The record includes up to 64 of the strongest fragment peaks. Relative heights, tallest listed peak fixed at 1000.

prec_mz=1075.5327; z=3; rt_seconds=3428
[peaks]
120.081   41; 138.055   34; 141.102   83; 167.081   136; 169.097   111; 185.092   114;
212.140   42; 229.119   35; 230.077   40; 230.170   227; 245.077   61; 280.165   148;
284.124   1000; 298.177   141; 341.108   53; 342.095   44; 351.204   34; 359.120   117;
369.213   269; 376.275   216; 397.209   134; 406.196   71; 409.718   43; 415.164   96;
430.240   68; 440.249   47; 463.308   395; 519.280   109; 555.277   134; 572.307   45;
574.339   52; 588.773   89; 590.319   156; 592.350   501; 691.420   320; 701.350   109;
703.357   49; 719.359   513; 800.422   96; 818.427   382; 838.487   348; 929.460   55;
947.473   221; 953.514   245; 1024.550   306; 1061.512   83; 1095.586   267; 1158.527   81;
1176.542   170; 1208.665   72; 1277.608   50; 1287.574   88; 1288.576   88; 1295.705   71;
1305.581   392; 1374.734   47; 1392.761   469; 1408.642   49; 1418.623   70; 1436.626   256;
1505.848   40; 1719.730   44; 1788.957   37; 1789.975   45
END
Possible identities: {"[TMT6plex]-C[Carbamidomethyl]IAEVENDEM[Oxidation]PADLPSLAADFVESK[TMT6plex]": 0.99}
Chemical formula: C133[13C]8H224N30[15N]2O49S2
Precursor error: +2.9 ppm
Matched intensity: 61%
Cleavages seen: 13 of 24
Source protein: Albumin (ALB, P02768)
Residues: 313-337
Cleavage: one end was not made by the enzyme
Order not fixed by the main ion series: C1-M10, P11-D13
Fragment matches: 284.124 (int. PAD), 592.350 (y3), 1392.761 (y11), 463.308 (y2), 838.487 (y5), 691.420 (y4), 1024.550 (y7), 369.213 (int. PSLA), 1095.586 (y8), 1436.626 (b10), 953.514 (y6), 230.170 (tag ion), 376.275 (y1), 280.165 (int. LPS-18), 298.177 (int. LPS), 397.209 (int. PADL), 555.277 (int. PSLAAD), 359.120 (int. END), 1208.665 (y9), 1295.705 (y10), 1418.623 (b10-18), 341.108 (int. END-18), 574.339 (y3-18), 440.249 (int. PSLAA), 1374.734 (y11-18), 1789.975 (y15 isotope), 1719.730 (b13), 120.081 (Imm-F), 1505.848 (y12), 1788.957 (y15)

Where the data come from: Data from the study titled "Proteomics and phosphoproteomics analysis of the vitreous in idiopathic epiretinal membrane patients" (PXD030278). The analysed material came from Homo sapiens. Sample conditions: material: vitreous humor. The digest was prepared with trypsin. Fragment spectra were generated by HCD and measured on Orbitrap Exploris 480.